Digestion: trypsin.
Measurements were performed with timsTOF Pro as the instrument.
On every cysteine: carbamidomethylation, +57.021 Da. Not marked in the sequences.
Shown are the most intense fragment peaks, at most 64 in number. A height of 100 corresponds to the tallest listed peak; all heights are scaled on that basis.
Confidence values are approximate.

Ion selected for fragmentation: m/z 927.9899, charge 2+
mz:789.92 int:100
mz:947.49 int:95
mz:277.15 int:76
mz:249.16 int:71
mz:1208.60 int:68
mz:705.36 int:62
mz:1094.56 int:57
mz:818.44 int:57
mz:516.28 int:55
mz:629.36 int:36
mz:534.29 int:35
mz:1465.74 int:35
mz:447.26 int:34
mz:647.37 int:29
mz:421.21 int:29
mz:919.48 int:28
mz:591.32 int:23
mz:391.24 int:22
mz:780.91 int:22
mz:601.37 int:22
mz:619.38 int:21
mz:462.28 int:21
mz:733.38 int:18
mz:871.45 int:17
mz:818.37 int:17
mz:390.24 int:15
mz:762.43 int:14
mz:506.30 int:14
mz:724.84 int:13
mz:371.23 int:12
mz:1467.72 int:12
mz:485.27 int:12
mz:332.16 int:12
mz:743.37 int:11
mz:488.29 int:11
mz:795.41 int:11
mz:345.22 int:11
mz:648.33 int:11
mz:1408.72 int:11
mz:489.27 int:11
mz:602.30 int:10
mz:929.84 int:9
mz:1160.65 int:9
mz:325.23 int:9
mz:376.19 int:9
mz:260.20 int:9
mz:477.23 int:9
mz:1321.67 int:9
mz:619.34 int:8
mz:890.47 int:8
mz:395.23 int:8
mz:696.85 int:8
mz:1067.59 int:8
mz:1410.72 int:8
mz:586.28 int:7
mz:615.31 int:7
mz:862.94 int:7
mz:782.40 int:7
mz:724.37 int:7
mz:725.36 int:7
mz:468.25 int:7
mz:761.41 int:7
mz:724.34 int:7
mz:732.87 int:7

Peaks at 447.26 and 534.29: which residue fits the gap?
A residue mass of 87.03, that of serine (S), matches the observed gap of 87.03.

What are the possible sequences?
IYIGSINFELNEAMLK (99%)

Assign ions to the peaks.
249.16  a2
260.20  y2
277.15  b2
390.24  b3
391.24  y3
421.21  int. YIGS
447.26  b4
462.28  y4
506.30  a5
516.28  b5-H2O
534.29  b5
591.32  y5
619.38  a6
629.36  b6-H2O
647.37  b6
705.36  y6
724.37  y13-H2O++
733.38  y13++
761.41  b7
780.91  y14-H2O++
789.92  y14++
818.44  y7
871.45  y15++
919.48  precursor-NH3++
947.49  y8
1094.56  y9
1208.60  y10
1321.67  y11
1408.72  y12
1465.74  y13